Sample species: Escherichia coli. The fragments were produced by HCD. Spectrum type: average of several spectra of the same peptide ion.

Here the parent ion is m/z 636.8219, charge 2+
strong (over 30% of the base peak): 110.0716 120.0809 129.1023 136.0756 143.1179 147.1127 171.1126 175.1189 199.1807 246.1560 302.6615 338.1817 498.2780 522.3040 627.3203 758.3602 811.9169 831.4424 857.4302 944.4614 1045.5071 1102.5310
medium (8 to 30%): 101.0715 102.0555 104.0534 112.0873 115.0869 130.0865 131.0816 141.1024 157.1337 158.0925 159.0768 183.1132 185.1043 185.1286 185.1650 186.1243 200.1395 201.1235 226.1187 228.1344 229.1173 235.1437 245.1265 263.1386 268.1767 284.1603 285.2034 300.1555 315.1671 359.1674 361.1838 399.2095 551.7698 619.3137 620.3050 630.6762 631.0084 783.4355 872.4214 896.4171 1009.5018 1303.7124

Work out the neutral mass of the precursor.
The calculation (m/z − 1.00728) × 2 returns 1271.629 Da.

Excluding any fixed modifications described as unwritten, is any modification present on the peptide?
Nope.

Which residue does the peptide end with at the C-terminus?
R, that is, arginine.

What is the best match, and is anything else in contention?
GLGTSVMEVSHR (near certain)

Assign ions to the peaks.
175.1189 y1 +R | 399.2095 y3 +SH | 498.2780 y4 +V | 627.3203 y5 +E | 758.3602 y6 +M | 857.4302 y7 +V | 944.4614 y8 +S | 1045.5071 y9 +T | 1102.5310 y10 +G | 551.7698 y10²⁺ | 171.1126 b2 +GL | 228.1344 b3 +G | 158.0925 y1-NH3 | 143.1179 a2 | 200.1395 a3 | 102.0555 Imm-E | 104.0534 Imm-M | 110.0716 Imm-H | 112.0873 Imm-R-NH3

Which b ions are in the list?
b2 and b3.

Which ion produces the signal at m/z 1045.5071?
The ion y9 gives the peak at m/z 1045.5071; it corresponds to the last 9 residues (TSVMEVSHR), charge 1+.